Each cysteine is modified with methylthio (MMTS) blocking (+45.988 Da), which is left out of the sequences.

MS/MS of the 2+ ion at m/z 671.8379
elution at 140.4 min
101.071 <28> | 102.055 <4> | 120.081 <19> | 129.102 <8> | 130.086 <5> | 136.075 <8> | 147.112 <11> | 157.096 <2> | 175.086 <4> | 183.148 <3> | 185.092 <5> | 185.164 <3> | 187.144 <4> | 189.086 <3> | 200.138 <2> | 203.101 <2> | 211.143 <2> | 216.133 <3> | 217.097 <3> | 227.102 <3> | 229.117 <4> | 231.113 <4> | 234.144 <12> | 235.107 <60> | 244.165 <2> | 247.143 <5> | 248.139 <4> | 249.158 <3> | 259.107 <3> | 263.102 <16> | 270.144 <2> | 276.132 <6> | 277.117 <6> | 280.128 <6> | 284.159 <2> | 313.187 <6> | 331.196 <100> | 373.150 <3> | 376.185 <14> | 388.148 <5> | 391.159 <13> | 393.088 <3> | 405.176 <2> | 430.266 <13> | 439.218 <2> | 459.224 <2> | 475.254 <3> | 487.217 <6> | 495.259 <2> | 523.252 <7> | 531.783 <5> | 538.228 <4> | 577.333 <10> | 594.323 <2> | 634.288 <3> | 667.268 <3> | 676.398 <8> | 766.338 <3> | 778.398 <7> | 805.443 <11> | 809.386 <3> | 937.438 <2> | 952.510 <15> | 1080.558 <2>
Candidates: {"DFQFEVFVPSK": "99%"}
Calculated monoisotopic mass: 1341.6605 Da; Mass error: +0.6 ppm; Bonds covered: 9 of 10; Protein match: Arrestin-related trafficking adapter 6 (ALY1, P36117); Organism: Saccharomyces cerevisiae; Observed mass: 1341.661 Da; Order not shown by the fragments: D1-F2
Peaks accounted for: 331.196 is y3+; 235.107 is a2+; 101.071 is Q immonium; 120.081 is F immonium; 263.102 is b2+; 952.510 is y8+; 376.185 is int FEV; 430.266 is y4+; 391.159 is b3+; 234.144 is y2+; 147.112 is y1+; 805.443 is y7+; 577.333 is y5+; 129.102 is y1-H2O+; 676.398 is y6+; 523.252 is int FEVF; 277.117 is int FE; 276.132 is int FQ; 313.187 is y3-H2O+; 185.092 is int PS; 130.086 is y1-NH3+; 531.783 is y9-H2O++; 247.143 is int VF; 229.117 is int EV; 102.055 is E immonium; 538.228 is b4+; 248.139 is int FQ-CO; 259.107 is int FE-H2O; 216.133 is y2-H2O+; 373.150 is b3-H2O+; 475.254 is int EVFV; 667.268 is b5+; 766.338 is b6+; 157.096 is int PS-CO; 284.159 is int VPS; 1080.558 is y9+; 405.176 is int QFE

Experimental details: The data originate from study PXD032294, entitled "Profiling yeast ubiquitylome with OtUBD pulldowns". This sample is of Saccharomyces cerevisiae origin. Sample details: material: whole cell lysate, affinity pulldown eluate; medium: YPD; time: mid-exponential phase. Digestion was done with trypsin. The mass spectrometer used for acquisition was Q Exactive.